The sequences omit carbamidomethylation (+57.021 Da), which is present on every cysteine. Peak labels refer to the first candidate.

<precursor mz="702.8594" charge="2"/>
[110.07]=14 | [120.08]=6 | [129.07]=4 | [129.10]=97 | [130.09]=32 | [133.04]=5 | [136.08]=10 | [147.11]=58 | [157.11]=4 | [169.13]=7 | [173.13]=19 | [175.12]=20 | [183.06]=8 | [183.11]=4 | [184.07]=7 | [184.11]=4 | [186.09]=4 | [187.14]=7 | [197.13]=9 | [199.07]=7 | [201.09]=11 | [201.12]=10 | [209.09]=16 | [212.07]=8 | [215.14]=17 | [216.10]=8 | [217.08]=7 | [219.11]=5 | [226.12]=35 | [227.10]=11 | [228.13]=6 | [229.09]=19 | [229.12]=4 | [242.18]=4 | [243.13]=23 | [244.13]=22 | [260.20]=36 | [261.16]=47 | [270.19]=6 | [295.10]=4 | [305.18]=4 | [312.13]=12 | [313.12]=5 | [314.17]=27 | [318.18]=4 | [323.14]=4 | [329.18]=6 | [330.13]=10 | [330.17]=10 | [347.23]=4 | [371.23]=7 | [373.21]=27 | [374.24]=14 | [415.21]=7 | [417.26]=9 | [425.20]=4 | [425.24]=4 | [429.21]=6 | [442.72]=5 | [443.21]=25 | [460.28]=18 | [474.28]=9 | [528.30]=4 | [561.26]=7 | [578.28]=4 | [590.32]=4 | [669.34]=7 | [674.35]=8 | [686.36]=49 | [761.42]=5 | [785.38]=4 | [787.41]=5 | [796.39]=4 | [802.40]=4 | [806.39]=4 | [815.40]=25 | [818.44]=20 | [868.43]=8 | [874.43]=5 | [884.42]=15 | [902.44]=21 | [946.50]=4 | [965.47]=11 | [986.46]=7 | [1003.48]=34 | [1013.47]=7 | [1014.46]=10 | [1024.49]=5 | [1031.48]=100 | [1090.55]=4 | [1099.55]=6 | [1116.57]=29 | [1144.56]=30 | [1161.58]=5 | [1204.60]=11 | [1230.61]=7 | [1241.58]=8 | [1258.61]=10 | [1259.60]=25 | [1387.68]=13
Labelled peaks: 147.11 is y1 +K, 261.16 is y2 +N, 374.24 is y3 +L, 590.32 is y5 +SE, 270.19 is b2 +RL, 417.26 is b3 +F, 474.28 is b4 +G, 686.36 is b6 +PD, 815.40 is b7 +E, 902.44 is b8 +S, 1031.48 is b9 +E, 1144.56 is b10 +L, 1258.61 is b11 +N, 129.10 is y1-H2O, 130.09 is y1-NH3, 244.13 is y2-NH3, 1230.61 is y11-H2O, 669.34 is b6-NH3, 884.42 is b8-H2O, 442.72 is b8-H2O 2+, 443.21 is b8-NH3 2+, 1013.47 is b9-H2O, 1014.46 is b9-NH3, 1241.58 is b11-NH3, 787.41 is a7, 1003.48 is a9, 1116.57 is a10, 330.17 is internal SEL, 120.08 is imm F
Proposed peptide: RLFGPDESELNK [high, 99%]
PTMs: none
Formula: C61H97N17O21
Calculated monoisotopic mass: 1403.7045 Da
Measured neutral mass: 1403.704 Da
Order not shown by the fragments: R1-L2, P5-D6

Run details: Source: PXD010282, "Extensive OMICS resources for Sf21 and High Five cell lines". The study covers Spodoptera frugiperda and Trichoplusia ni. Recorded for this sample: strain: Sf21; material: cells; extract: tryptic peptides, high pH reversed-phase prefractionated; method: MaxQuant Andromeda peak list, HCD FTMS. Digestion of the proteins employed trypsin. Peaks come from MaxQuant's processed lists, in which most multiply charged fragments are given as 1+.